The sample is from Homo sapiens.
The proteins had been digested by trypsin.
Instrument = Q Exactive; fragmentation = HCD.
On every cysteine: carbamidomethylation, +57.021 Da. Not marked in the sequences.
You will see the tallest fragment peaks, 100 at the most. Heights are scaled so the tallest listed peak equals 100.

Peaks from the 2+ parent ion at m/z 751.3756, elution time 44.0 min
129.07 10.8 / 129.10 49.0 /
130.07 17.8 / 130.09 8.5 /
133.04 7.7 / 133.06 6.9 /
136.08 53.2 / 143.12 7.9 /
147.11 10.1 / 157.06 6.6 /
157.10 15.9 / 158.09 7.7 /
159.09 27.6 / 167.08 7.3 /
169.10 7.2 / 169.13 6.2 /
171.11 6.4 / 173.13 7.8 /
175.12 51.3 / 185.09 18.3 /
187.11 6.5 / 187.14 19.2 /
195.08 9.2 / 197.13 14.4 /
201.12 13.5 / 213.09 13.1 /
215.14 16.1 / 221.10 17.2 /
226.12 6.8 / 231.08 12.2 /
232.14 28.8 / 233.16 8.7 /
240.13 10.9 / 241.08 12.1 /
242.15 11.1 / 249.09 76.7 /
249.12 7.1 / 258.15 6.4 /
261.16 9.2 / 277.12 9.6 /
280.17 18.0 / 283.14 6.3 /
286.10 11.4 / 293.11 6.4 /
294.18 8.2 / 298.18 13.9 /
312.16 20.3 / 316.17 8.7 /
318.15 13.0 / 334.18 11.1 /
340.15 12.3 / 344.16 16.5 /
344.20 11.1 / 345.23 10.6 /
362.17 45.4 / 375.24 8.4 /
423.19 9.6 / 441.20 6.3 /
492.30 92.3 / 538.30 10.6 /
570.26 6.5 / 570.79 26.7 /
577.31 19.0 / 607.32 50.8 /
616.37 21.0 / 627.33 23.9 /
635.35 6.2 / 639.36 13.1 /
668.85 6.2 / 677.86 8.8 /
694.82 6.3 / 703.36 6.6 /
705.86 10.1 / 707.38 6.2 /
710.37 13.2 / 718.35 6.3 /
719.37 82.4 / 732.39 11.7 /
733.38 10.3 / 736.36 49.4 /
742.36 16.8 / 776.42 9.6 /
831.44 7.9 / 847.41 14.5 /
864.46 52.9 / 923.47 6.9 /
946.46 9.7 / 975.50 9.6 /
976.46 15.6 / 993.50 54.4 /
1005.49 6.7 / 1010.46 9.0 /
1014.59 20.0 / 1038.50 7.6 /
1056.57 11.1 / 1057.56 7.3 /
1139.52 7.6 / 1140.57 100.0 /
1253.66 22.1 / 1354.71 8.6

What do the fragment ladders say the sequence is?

The precursor ion at m/z 751.3756 carries charge 2+, so its neutral mass is 1500.737 Da.

y series, read from the C-terminus, beginning at water plus a proton (19.018):
y1 175.12: +156.10 = R
y2 232.14: +57.02 = G
y3 345.23: +113.09 = L/I
y4 492.30: +147.07 = F
y5 607.32: +115.02 = possibly D
y6 736.36: +129.04 = E
y7 864.46: +128.10 = K
y8 993.50: +129.04 = E
y9 1140.57: +147.07 = F
y10 1253.66: +113.09 = L/I
y11 1354.71: +101.05 = T
MH+ - last y ion: 147.03 = M(+15.99)

b ions, from the N-terminus, starting at a proton (1.007):
b2 249.09: +248.08 = tentatively M(+15.99) + T, order unknown
b3 362.17: +113.08 = L/I
b? 1010.46: +648.29 = a gap of unknown composition

Reading, N- to C-terminus: M(ox)TLFEKE[115.02 Da]FLGR (unresolved stretches are given as masses). Leu and Ile weigh the same, so both are written L.

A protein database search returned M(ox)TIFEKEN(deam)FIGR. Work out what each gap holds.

The gap of 115.02 is N(deam), calculated 115.027.
Calculated mass 1500.728 Da; observed 1500.737 Da.

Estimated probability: 99%
Matched peaks:
m/z 143.12: internal IG-CO
m/z 158.09: y1-NH3
m/z 171.11: internal IG
m/z 175.12: y1
m/z 185.09: b2-CH4SO
m/z 187.14: internal TI-CO
m/z 197.13: internal TI-H2O
m/z 215.14: internal TI
m/z 221.10: a2
m/z 231.08: b2-H2O
m/z 232.14: y2
m/z 233.16: internal IF-CO
m/z 240.13: internal EK-H2O
m/z 249.09: b2
m/z 249.12: internal FE-CO
m/z 258.15: internal EK
m/z 261.16: internal IF
m/z 277.12: internal FE
m/z 298.18: b3-CH4SO
m/z 334.18: a3
m/z 344.16: b3-H2O
m/z 345.23: y3
m/z 362.17: b3
m/z 492.30: y4
m/z 570.26: b9-H2O^2
m/z 570.79: y9^2
m/z 607.32: y5
m/z 627.33: y10^2
m/z 668.85: y11-H2O^2
m/z 677.86: y11^2
m/z 718.35: y6-H2O
m/z 719.37: precursor-CH4SO^2
m/z 736.36: y6
m/z 742.36: precursor-H2O^2
m/z 864.46: y7
m/z 993.50: y8
m/z 1010.46: b8
m/z 1140.57: y9
m/z 1253.66: y10
m/z 1354.71: y11